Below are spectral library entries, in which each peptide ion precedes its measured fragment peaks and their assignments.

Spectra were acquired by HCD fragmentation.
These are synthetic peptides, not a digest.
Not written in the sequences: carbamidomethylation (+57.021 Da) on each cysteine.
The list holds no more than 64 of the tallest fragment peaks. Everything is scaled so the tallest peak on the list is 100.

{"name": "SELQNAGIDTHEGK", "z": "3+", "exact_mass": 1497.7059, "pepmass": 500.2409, "data": [[120.08, 17], [126.05, 8], [131.12, 9], [154.05, 11], [158.09, 5, "int. NA-CO"], [171.08, 14], [175.12, 4], [186.09, 5, "int. NA"], [189.09, 83, "a2+"], [191.12, 26], [204.13, 12, "y2+"], [217.08, 100, "b2+"], [219.11, 8], [225.12, 9], [242.15, 31, "int. LQ"], [243.11, 8, "int. QN"], [286.14, 8, "y5++"], [315.16, 5, "y3-H2O+"], [330.16, 9, "b3+"], [333.18, 7, "y3+"], [343.66, 6, "y6++"], [354.14, 5, "int. DTH"], [356.19, 11, "int. LQN"], [384.72, 5], [400.20, 6, "y7++"], [421.21, 4], [422.54, 4], [427.23, 5, "int. LQNA"], [428.22, 15, "y12+++"], [428.71, 19, "y8++"], [439.23, 4], [464.23, 17, "y9++"], [470.23, 10, "y4+"], [494.24, 8, "p-H2O+++"], [512.74, 9, "y10-NH3++"], [521.25, 35, "y10++"], [532.27, 13], [567.76, 7], [568.26, 8], [571.28, 21, "y5+"], [572.27, 7], [576.27, 35, "y11-H2O++"], [576.77, 70, "y11-NH3++"], [585.28, 33, "y11++"], [590.76, 7], [596.79, 9], [624.30, 14], [631.30, 6], [631.80, 9], [632.81, 5, "y12-H2O++"], [633.31, 11, "y12-NH3++"], [640.31, 57], [641.82, 79, "y12++"], [668.30, 5, "y6-H2O+"], [678.34, 4], [686.31, 39, "y6+"], [697.34, 4, "y13-H2O++"], [706.34, 4, "y13++"], [799.39, 12, "y7+"], [838.39, 5], [856.41, 43, "y8+"], [927.45, 17, "y9+"], [1024.46, 4, "y10-NH3+"], [1041.49, 34, "y10+"]]}
Estimated probability: 99%

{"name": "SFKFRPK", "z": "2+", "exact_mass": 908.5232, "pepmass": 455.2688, "data": [[120.08, 9, "immonium F"], [129.10, 61, "y1-H2O+"], [147.11, 1, "y1+"], [162.09, 3], [207.11, 100, "a2+"], [217.14, 2], [226.16, 2, "y2-H2O+"], [231.15, 2], [235.11, 8, "b2+"], [244.17, 7, "y2+"], [265.66, 2, "y4-NH3++"], [272.17, 1], [274.17, 2, "y4++"], [276.17, 5, "int. FK"], [287.15, 5], [304.18, 6, "int. FR"], [320.70, 1], [321.19, 2], [329.21, 1], [329.71, 22, "y5-NH3++"], [333.69, 1, "b5++"], [338.22, 28, "y5++"], [347.71, 1], [383.24, 1, "y3-NH3+"], [390.25, 1], [391.22, 9], [400.27, 10, "y3+"], [403.24, 1, "y6-NH3++"], [411.75, 17, "y6++"], [419.24, 9], [428.74, 1], [432.27, 8, "int. KFR"], [446.26, 3, "p-H2O++"], [446.76, 4, "p-NH3++"], [510.27, 3, "b4+"], [529.33, 3, "y4-H2O+"], [530.31, 7, "y4-NH3+"], [547.34, 95, "y4+"], [657.42, 1], [658.41, 6, "y5-NH3+"], [666.37, 4, "b5+"], [675.43, 79, "y5+"], [781.44, 3], [822.50, 2, "y6+"]]}
Estimated probability: 99%

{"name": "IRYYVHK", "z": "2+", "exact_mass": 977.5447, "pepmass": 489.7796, "data": [[110.07, 61, "immonium H"], [129.10, 35, "y1-H2O+"], [130.09, 19, "y1-NH3+"], [138.07, 1], [147.11, 31, "y1+"], [156.08, 8], [166.06, 1], [237.13, 2, "int. VH"], [248.15, 2], [253.17, 9, "b2-NH3+"], [266.16, 19, "y2-H2O+"], [270.19, 5, "b2+"], [284.17, 21, "y2+"], [284.67, 2], [327.13, 1, "int. YY"], [334.20, 1], [380.22, 2], [383.24, 2, "y3+"], [394.22, 3], [394.73, 3], [402.73, 23], [407.72, 1], [416.23, 3, "b3-NH3+"], [416.73, 16, "b6++"], [425.24, 3], [425.73, 33], [433.25, 3, "b3+"], [472.26, 2], [480.77, 54, "p-H2O++"], [481.77, 3], [568.32, 4, "a4+"], [579.29, 3, "b4-NH3+"], [595.33, 2], [596.32, 18, "b4+"], [650.37, 1], [667.39, 45, "a5+"], [678.36, 2, "b5-NH3+"], [679.38, 1], [691.36, 2], [695.39, 100, "b5+"], [709.37, 6, "y5+"], [713.40, 5], [787.42, 1], [788.46, 4], [804.45, 20, "a6+"], [815.42, 2, "b6-NH3+"], [832.45, 50, "b6+"], [848.44, 3, "y6-NH3+"], [850.46, 30]]}
Estimated probability: 98%

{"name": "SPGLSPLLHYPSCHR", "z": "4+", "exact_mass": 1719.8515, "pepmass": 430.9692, "data": [[102.05, 4], [110.07, 31, "immonium H"], [115.45, 4], [115.50, 5], [129.10, 10], [136.08, 10, "immonium Y"], [142.19, 9], [143.12, 42, "int. GL-CO"], [155.08, 10, "int. PG"], [157.10, 44, "a2+"], [171.11, 12, "int. GL"], [175.12, 12, "y1+"], [185.09, 19, "b2+"], [203.47, 10], [216.67, 9], [235.12, 11], [251.15, 15, "int. LH"], [273.13, 11], [312.18, 12, "y2+"], [319.48, 10, "y7+++"], [328.65, 28, "y5++"], [341.52, 17], [350.89, 14], [352.89, 23], [355.20, 11, "b4+"], [368.90, 49], [369.90, 14], [370.90, 100], [397.65, 9], [409.21, 71, "y14++++"], [409.46, 62, "y14++++ iso1"], [413.23, 11], [427.22, 54, "y10+++"], [427.88, 13], [467.84, 22], [472.21, 12, "y3+"], [478.71, 40, "y7++"], [535.26, 15, "y8++"], [640.32, 27, "y10++"], [640.82, 27, "y10++ iso1"], [656.29, 57, "y5+"], [660.20, 10], [683.84, 31, "y11++"], [712.93, 11], [819.35, 26, "y6+"], [909.98, 10], [956.42, 11], [1009.70, 10], [1605.65, 12], [1688.07, 9]]}
Estimated probability: 99%